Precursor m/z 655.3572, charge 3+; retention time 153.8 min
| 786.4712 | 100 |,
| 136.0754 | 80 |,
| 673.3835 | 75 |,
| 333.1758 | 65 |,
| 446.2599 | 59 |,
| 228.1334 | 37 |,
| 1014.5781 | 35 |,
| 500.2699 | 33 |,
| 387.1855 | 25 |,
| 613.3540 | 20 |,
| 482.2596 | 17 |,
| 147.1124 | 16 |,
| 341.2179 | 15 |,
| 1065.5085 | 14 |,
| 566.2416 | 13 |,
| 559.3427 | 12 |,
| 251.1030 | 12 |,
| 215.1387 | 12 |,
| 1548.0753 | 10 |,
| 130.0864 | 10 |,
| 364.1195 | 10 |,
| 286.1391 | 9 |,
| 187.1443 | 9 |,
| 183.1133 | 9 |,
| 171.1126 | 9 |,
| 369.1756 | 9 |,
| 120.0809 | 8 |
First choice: LTDGIISSYDILNILGEK
Probability correct: 99%
Close rivals: none found
Monoisotopic mass: 1963.0514 Da
Share of listed intensity explained: 93%
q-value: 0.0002
Neutral mass: 1963.050 Da
Explained peaks:
- 130.0864: y1-NH3
- 136.0754: Y immonium
- 147.1124: y1
- 171.1126: int. GI
- 187.1443: a2
- 215.1387: b2
- 228.1334: int. LN
- 251.1030: int. SY
- 286.1391: int. DGI
- 333.1758: y3
- 341.2179: int. ILN
- 369.1756: b4-H2O
- 387.1855: b4
- 446.2599: y4
- 482.2596: b5-H2O
- 500.2699: b5
- 559.3427: y5
- 613.3540: b6
- 673.3835: y6
- 786.4712: y7
- 1014.5781: y9
- 1065.5085: b10

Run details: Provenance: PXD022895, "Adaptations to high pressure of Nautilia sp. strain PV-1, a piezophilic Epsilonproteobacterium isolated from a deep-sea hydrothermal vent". The origin of the sample is Nautilia sp. PV-1. Cells lysed in Laemmli buffer with sonication and urea, SDS-PAGE gel bands trypsin-digested, peptides desalted on a precolumn and separated on a 75 µm nano column; label-free spectral counting on Q Exactive HF with nanoelectrospray. Recorded for this sample: strain: PV-1; material: cells; genome: NZ_CP026530. enzyme=trypsin. The measurements were made on Q Exactive HF.